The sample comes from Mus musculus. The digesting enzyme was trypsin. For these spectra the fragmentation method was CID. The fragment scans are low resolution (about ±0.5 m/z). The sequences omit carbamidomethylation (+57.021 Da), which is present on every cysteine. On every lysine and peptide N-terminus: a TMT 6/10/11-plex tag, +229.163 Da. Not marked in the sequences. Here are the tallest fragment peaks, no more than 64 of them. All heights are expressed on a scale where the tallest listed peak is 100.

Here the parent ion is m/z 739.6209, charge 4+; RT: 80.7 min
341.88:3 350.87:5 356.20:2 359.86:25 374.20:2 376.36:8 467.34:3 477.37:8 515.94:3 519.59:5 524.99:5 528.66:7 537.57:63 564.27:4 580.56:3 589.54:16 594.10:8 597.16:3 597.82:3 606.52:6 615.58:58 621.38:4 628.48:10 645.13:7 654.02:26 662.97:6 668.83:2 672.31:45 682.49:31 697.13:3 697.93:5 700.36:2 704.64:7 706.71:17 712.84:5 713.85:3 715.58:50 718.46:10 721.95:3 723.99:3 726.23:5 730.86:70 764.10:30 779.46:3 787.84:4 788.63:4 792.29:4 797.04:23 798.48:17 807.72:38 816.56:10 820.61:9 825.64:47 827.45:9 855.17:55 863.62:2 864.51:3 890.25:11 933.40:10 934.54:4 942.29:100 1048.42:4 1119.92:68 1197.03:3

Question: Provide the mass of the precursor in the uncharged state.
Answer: The value is 2954.454 Da, the product of (m/z − 1.00728) and 4.

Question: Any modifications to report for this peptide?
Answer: No, none to report.

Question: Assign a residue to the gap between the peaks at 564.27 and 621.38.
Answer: A residue mass of 57.02, that of glycine (G), matches the observed gap of 57.11.

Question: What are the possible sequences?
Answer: YNSPELDEEGYSIRPEEPGSTK
Estimated confidence: 99%
Also possible: -

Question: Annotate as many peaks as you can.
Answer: b14++ (942.29), b17++ (1119.92), y8++ (537.57), y9++ (615.58), y21+++ or b13-H2O++ (855.17), y11++ (715.58), y13++ (825.64), b12++ (807.72), b10++ (682.49), b11++ (764.10), b9++ (654.02), y5++ (359.86), y12++ (797.04), b12-H2O++ (798.48), b8++ (589.54), y14++ (890.25), y13-H2O++ (816.56), y5 (718.46), b5 (820.61), b3 or y14+++ (594.10), y2 (477.37), y1 (376.36), y3 (564.27), y4 (621.38), b7 (1048.42), y5-H2O (700.36)

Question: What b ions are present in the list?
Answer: b5, b7, b8, b9, b10, b11, b12, b14 and b17.

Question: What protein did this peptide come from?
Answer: SH3-containing GRB2-like protein 3-interacting protein 1 (Sgip1, Q8VD37), residues 76 to 97.